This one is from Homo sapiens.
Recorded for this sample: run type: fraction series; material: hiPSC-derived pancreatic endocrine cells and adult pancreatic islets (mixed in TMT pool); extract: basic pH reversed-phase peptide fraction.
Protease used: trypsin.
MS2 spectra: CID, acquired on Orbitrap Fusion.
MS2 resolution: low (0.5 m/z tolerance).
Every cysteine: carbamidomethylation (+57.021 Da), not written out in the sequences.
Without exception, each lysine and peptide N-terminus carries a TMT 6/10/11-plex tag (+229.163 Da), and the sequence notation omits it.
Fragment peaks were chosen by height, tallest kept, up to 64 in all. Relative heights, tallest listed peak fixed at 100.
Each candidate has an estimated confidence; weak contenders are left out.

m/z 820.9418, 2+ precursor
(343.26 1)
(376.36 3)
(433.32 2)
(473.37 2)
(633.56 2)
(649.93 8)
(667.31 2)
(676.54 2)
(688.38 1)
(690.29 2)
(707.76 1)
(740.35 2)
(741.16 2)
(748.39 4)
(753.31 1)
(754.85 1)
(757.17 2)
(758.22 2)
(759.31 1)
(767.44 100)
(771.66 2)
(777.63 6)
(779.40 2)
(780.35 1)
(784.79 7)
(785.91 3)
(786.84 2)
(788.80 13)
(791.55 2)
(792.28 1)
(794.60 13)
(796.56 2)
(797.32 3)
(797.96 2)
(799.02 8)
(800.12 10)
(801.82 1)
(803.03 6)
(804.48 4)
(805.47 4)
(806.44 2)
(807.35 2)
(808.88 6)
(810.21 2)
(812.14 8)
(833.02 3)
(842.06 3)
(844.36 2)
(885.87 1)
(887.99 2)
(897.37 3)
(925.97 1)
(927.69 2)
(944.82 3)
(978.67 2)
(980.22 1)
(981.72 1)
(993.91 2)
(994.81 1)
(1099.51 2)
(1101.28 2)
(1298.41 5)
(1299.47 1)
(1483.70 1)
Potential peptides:
- TELSPSEEYK (fairly high, 90%)
Elemental formula: C67[13C]8H119N13[15N]2O25; Theoretical neutral mass: 1639.8711 Da; Bonds covered: 2 of 9; Precursor neutral mass: 1639.869 Da; Stretches of unproven order: T1-S6, E7-Y9
Marked peaks:
(343.26 1) (?)
(376.36 3) (y1)
(433.32 2) (?)
(473.37 2) (?)
(633.56 2) (?)
(649.93 8) (?)
(667.31 2) (?)
(676.54 2) (?)
(688.38 1) (?)
(690.29 2) (?)
(707.76 1) (?)
(740.35 2) (?)
(741.16 2) (?)
(748.39 4) (?)
(753.31 1) (?)
(754.85 1) (?)
(757.17 2) (?)
(758.22 2) (?)
(759.31 1) (?)
(767.44 100) (?)
(771.66 2) (?)
(777.63 6) (?)
(779.40 2) (?)
(780.35 1) (?)
(784.79 7) (?)
(785.91 3) (?)
(786.84 2) (?)
(788.80 13) (?)
(791.55 2) (?)
(792.28 1) (?)
(794.60 13) (?)
(796.56 2) (?)
(797.32 3) (y4)
(797.96 2) (?)
(799.02 8) (?)
(800.12 10) (?)
(801.82 1) (?)
(803.03 6) (?)
(804.48 4) (?)
(805.47 4) (?)
(806.44 2) (?)
(807.35 2) (?)
(808.88 6) (?)
(810.21 2) (?)
(812.14 8) (precursor-H2O 2+)
(833.02 3) (?)
(842.06 3) (?)
(844.36 2) (b6)
(885.87 1) (?)
(887.99 2) (?)
(897.37 3) (?)
(925.97 1) (?)
(927.69 2) (?)
(944.82 3) (?)
(978.67 2) (?)
(980.22 1) (?)
(981.72 1) (?)
(993.91 2) (?)
(994.81 1) (?)
(1099.51 2) (?)
(1101.28 2) (?)
(1298.41 5) (?)
(1299.47 1) (?)
(1483.70 1) (?)